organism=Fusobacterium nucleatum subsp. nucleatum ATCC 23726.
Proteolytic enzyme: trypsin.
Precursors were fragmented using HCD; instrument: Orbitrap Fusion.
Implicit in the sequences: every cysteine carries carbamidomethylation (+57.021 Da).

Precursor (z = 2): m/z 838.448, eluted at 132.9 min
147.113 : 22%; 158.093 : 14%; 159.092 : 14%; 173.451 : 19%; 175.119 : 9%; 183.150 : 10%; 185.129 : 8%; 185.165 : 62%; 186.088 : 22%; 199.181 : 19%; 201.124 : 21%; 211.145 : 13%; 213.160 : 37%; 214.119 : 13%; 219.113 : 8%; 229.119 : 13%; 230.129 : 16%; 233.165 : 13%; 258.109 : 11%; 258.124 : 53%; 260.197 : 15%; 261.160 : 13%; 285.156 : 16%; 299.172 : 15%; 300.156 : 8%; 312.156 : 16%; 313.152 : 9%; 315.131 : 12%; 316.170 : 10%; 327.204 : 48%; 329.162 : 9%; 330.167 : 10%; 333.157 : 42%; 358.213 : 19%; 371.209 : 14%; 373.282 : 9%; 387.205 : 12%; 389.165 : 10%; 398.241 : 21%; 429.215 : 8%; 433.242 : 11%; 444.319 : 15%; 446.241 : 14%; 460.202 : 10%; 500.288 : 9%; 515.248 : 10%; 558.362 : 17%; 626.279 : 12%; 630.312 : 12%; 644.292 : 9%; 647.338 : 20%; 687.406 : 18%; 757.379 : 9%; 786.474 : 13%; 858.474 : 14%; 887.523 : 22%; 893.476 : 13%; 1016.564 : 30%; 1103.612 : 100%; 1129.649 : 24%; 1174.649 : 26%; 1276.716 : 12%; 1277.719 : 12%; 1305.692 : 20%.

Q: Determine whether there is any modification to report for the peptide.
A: No, nothing to report.

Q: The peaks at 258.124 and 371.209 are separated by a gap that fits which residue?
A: Delta = 113.085; match: leucine or isoleucine (L/I) (residue mass 113.084).

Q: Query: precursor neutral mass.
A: 1674.881 Da = 2 × (m/z − 1.00728).

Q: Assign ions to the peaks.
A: 158.09 [y1-NH3]; 159.09 [immonium W]; 175.12 [y1]; 230.13 [a2]; 258.12 [b2]; 316.17 [internal AIM]; 358.21 [internal PIF]; 371.21 [b3]; 387.21 [internal AIMA]; 630.31 [y5-NH3]; 647.34 [y5]; 893.48 [y7]; 1103.61 [y9]; 1174.65 [y10]; 1305.69 [y11]

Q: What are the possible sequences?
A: WAIMAPIFVPMLMR, high

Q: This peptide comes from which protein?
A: AbgT transporter family (ydaH, D5RD76), residues 411 to 424.

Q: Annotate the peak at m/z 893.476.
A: The peak at m/z 893.476 comes from y7, that is, the last 7 residues (FVPMLMR), charge 1+.

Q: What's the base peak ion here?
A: Ion y9 is the peak at m/z 1103.612: the last 9 residues (PIFVPMLMR), charge 1+.

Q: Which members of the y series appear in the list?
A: y1, y5, y7, y9, y10 and y11.